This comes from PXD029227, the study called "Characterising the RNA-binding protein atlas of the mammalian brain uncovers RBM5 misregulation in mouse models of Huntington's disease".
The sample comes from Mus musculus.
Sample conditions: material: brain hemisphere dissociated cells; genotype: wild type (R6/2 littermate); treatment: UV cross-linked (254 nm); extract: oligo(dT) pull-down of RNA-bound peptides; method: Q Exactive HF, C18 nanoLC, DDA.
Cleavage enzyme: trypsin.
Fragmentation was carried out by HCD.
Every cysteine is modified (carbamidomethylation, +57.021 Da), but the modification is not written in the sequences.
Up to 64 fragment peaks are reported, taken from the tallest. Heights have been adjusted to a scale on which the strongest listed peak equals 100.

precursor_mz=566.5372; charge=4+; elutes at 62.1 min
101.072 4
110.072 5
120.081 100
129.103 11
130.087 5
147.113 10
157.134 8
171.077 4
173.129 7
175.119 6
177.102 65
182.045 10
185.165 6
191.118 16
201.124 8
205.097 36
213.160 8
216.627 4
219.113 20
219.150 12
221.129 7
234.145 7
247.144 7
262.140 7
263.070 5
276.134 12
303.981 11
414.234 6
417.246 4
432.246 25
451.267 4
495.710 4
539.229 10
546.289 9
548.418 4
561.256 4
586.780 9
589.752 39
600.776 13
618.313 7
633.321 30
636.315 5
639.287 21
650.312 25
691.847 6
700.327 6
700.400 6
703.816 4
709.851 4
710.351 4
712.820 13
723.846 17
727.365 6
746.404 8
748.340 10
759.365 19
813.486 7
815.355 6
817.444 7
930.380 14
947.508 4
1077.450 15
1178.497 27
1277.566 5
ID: DM[+15.9949]ASFHERPIVFALSNPTSK
Est. probability: 0.99
Theoretical neutral mass: 2262.1103 Da; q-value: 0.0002; Source protein: NADP-dependent malic enzyme, mitochondrial (Me3, Q8BMF3); Residues: 428-447; Measured neutral mass: 2262.120 Da
Ions assigned:
- 120.08: immonium F
- 633.32: y_6
- 432.25: y_4
- 650.31: b_11^2+
- 759.37: b_13^2+
- 723.85: b_12^2+
- 600.78: b_10^2+
- 129.10: y_1-H2O
- 147.11: y_1
- 546.29: y_5
- 746.40: y_7
- 817.44: y_8
- 234.15: y_2
- 414.23: y_4-H2O
- 263.07: b_2
- 130.09: y_1-NH3
- 110.07: immonium H
- 216.63: y_4^2+
- 495.71: b_8^2+
Probable co-eluting peptide: GFAFVTFDDHDSVDK (3+, m/z 567.26): b_2 205.10, y_2 262.14, b_3 276.13, y_6 700.33, y_7 815.36, y_8 930.38, y_9 1077.45, y_10 1178.50, y_11 1277.57